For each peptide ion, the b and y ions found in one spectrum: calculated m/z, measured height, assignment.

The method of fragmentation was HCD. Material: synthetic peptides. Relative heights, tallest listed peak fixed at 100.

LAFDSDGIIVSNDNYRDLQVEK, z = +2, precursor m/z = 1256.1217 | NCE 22
276.155 15 <y2>
375.224 12 <y3>
616.366 23 <y5>
649.283 16 <b6>
819.388 27 <b8>
931.984 100 <y16++>
932.472 90 <b9>
1031.541 18 <b10>
1033.013 85 <y18++>
1069.013 18 <b19++>
1090.527 12 <y19++>
1118.573 15 <b11>
1164.061 11 <y20++>
1164.601 44 <y9>
1183.069 29 <b21++>
1347.643 12 <b13>
1480.703 30 <y12>
1579.771 19 <y13>
1692.855 22 <y14>
1862.961 15 <y16>

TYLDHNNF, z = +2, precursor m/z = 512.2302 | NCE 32
166.086 34 <y1>
265.118 62 <b2>
266.119 6 <y4++>
280.129 5 <y2>
394.172 8 <y3>
531.231 45 <y4>
630.288 5 <b5>
646.258 31 <y5>
744.331 12 <b6>
759.342 100 <y6>
858.374 10 <b7>
922.405 14 <y7>

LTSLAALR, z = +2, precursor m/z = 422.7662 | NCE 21
175.119 3 <y1>
215.139 35 <b2>
288.203 2 <y2>
302.171 2 <b3>
315.700 4 <y6++>
359.240 10 <y3>
366.224 3 <y7++>
415.255 1 <b4>
430.277 29 <y4>
543.361 13 <y5>
630.393 100 <y6>
731.441 22 <y7>

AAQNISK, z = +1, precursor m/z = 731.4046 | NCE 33
143.081 10 <b2>
147.113 4 <y1>
234.145 28 <y2>
271.140 32 <b3>
347.229 24 <y3>
385.183 100 <b4>
461.272 34 <y4>
498.267 39 <b5>
585.299 6 <b6>
589.330 11 <y5>
660.367 6 <y6>

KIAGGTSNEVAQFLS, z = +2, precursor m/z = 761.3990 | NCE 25
219.134 20 <y2>
242.186 4 <b2>
313.223 5 <b3>
366.202 14 <y3>
370.245 2 <b4>
427.266 2 <b5>
429.719 6 <b9++>
479.254 16 <b10++>
494.261 7 <y4>
514.772 22 <b11++>
528.314 3 <b6>
565.298 7 <y5>
578.801 68 <b12++>
615.346 2 <b7>
652.336 100 <b13++>
664.366 1 <y6>
708.878 23 <b14++>
729.389 7 <b8>
858.432 14 <b9>
957.500 37 <b10>
1028.537 31 <b11>
1156.596 50 <b12>
1303.664 19 <b13>